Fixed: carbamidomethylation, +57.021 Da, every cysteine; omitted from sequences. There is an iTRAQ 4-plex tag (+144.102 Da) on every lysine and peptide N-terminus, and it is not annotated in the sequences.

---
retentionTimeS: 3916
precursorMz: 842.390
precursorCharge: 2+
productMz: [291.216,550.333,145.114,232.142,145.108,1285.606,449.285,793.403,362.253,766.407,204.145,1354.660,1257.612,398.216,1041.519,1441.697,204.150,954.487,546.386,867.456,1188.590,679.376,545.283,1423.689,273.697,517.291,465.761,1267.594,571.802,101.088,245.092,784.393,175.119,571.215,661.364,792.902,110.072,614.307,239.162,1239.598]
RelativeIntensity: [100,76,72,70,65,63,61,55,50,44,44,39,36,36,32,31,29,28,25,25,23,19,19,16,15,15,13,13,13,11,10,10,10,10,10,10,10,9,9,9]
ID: SPS[+79.9663]FSSTSETSAK
Confidence in the match: confident
Modifications: phosphorylation on S3
Chemical formula: C62[13C]6H111N16[15N]2O29P
Cleavages seen: 11 of 12
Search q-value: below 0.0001
Source protein: Trafficking protein particle complex subunit 12 (Trappc12, Q8K2L8)
Interpreted peaks:
ion	m/z
y1+	291.216
y2+	362.253
y3+	449.285
y4+	550.333
y5+	679.376
y6+	766.407
y7+	867.456
y8+	954.487
y9+	1041.519
y10+	1188.590
b1+	232.142
y5-H2O+	661.364
y11-H3PO4+	1257.612
y12-H3PO4+	1354.660
b3-H3PO4+	398.216
b4-H3PO4+	545.283
a1+	204.145
parent-H3PO4++	793.403
intact tag	145.108

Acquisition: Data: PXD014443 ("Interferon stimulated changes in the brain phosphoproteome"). Derived from Mus musculus. The sample: material: primary astrocytes; extract: singly phosphorylated peptides; fraction: 2. The protein sample was treated with trypsin for digestion. Mass spectrometer: Q Exactive.